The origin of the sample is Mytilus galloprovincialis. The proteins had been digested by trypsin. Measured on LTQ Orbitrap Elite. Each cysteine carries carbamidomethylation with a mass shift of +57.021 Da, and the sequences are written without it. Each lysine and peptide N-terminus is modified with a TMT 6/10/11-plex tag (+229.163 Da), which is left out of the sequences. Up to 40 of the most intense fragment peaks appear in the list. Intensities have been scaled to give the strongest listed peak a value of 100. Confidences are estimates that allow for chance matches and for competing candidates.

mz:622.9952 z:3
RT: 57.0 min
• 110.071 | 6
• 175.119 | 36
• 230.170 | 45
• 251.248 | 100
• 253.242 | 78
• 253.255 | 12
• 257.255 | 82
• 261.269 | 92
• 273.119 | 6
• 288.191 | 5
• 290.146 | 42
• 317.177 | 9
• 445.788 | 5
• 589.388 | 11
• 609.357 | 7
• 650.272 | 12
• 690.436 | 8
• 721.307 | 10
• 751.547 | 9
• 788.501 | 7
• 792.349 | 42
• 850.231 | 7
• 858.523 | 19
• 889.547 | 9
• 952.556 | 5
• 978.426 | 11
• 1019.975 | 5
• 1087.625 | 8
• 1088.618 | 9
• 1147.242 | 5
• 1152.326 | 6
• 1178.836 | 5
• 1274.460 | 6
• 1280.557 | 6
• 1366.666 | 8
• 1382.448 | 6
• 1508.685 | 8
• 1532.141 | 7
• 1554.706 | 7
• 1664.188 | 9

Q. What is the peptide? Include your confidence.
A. KSNTWAASGTDDR
Estimated confidence: firm
Competing matches: n/a

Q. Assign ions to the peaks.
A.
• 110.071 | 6 [none]
• 175.119 | 36 [y1]
• 230.170 | 45 [intact tag]
• 251.248 | 100 [none]
• 253.242 | 78 [none]
• 253.255 | 12 [none]
• 257.255 | 82 [none]
• 261.269 | 92 [none]
• 273.119 | 6 [y2-NH3]
• 288.191 | 5 [none]
• 290.146 | 42 [y2]
• 317.177 | 9 [none]
• 445.788 | 5 [none]
• 589.388 | 11 [none]
• 609.357 | 7 [b7²⁺]
• 650.272 | 12 [y6]
• 690.436 | 8 [none]
• 721.307 | 10 [y7]
• 751.547 | 9 [none]
• 788.501 | 7 [b3]
• 792.349 | 42 [y8]
• 850.231 | 7 [none]
• 858.523 | 19 [none]
• 889.547 | 9 [b4]
• 952.556 | 5 [none]
• 978.426 | 11 [y9]
• 1019.975 | 5 [none]
• 1087.625 | 8 [none]
• 1088.618 | 9 [none]
• 1147.242 | 5 [none]
• 1152.326 | 6 [none]
• 1178.836 | 5 [none]
• 1274.460 | 6 [none]
• 1280.557 | 6 [y12]
• 1366.666 | 8 [none]
• 1382.448 | 6 [none]
• 1508.685 | 8 [none]
• 1532.141 | 7 [none]
• 1554.706 | 7 [none]
• 1664.188 | 9 [none]

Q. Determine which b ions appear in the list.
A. b3, b4 and b7.